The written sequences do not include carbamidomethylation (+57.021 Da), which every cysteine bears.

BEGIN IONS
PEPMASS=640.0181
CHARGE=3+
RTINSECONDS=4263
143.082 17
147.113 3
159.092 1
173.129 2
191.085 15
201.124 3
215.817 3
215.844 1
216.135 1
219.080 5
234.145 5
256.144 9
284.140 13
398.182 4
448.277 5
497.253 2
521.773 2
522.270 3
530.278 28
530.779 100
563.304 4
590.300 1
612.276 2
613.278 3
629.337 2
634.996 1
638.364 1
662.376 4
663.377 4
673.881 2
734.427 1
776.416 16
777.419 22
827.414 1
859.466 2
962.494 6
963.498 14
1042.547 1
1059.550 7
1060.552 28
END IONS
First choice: VTEELAAATAQVSHLHLK
Confidence in the match: 90%
Mods: none | Monoisotopic mass: 1917.0320 Da | Precursor mass error: +0.3 ppm | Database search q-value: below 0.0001 | Neutral mass: 1917.032 Da
Annotated peaks: 147.113 = y1+ +K, 734.427 = y6+, 638.364 = y12++, 673.881 = y13++ +A, 859.466 = y16++ +EEL, 201.124 = b2+ +VT, 173.129 = a2+

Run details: The analysed material came from Bos taurus. Conditions of this sample: material: testes parenchyma. The protease used was trypsin. Spectra were acquired by HCD fragmentation; the instrument was Q Exactive.